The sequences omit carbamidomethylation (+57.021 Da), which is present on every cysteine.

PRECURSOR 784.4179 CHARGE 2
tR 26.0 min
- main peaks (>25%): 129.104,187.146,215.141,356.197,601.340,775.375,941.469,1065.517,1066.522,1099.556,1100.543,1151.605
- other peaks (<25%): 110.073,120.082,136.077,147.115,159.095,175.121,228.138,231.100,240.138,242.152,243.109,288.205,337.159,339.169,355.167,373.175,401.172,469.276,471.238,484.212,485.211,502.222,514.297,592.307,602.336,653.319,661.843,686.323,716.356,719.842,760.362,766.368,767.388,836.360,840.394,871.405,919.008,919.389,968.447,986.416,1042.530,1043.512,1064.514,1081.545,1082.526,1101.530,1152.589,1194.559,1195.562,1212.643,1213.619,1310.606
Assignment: LNQLGTPQDSPELR, very high
Matched intensity: 36%
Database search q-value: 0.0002
Source protein: Syntaxin-7 (STX7, O15400)
Position in protein: 36-49
Taxon: Homo sapiens
Precursor neutral mass: 1566.821 Da
Specificity: one end was not made by the enzyme
Fragment ions: y1 175.121, b2 228.138, y2 288.205, b3-NH3 339.169, b3 356.197, b4 469.276, y8 2+ 471.238, y4 514.297, y5 601.340, y12-H2O 2+ 661.843, y6 716.356, y8 941.469, y9 1042.530, y10-H2O 1081.545, y10-NH3 1082.526, y10 1099.556, y11 1212.643

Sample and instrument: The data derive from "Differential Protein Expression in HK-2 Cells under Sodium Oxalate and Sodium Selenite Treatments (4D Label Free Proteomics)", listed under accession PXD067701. Organism of origin: Homo sapiens. Conditions of this sample: strain: HK-2; material: cells; treatment: sodium oxalate. The enzyme used for digestion was trypsin. These are HCD spectra acquired on Q Exactive.